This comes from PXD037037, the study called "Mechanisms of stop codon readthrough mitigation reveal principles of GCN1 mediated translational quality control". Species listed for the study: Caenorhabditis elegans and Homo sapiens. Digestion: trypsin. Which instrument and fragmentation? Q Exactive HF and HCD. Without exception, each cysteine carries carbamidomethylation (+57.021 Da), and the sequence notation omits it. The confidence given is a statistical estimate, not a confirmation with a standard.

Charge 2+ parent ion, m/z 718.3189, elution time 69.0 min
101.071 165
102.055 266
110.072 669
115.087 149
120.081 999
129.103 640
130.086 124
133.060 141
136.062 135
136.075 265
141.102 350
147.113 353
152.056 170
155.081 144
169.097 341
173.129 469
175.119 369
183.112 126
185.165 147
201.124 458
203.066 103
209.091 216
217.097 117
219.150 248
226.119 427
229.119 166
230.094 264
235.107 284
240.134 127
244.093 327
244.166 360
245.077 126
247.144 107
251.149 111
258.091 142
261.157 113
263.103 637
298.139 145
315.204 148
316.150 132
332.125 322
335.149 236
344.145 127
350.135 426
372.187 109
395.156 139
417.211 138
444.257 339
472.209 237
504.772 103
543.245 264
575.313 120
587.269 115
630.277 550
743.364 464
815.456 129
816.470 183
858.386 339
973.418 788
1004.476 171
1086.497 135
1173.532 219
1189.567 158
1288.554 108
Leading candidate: FDSIDDLSAHCR
How sure: high, 99%
Close rivals: none
Calculated monoisotopic mass: 1434.6198 Da
Precursor mass error: +2.4 ppm
Explained intensity: 54%
Backbone bonds with an ion: 11 of 11
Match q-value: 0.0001
Neutral mass: 1434.623 Da
Fragment matches: 110.072 H immonium, 120.081 F immonium, 173.129 int SI-CO, 175.119 y1, 183.112 int SI-H2O, 201.124 int SI, 203.066 int DS, 229.119 int ID, 235.107 a2, 263.103 b2, 298.139 int DSI-H2O, 316.150 int DSI, 332.125 b3-H2O, 335.149 y2, 344.145 int IDD, 350.135 b3, 372.187 y6++, 472.209 y3, 543.245 y4, 587.269 y10++, 630.277 y5, 743.364 y6, 858.386 y7, 973.418 y8, 1086.497 y9, 1173.532 y10, 1288.554 y11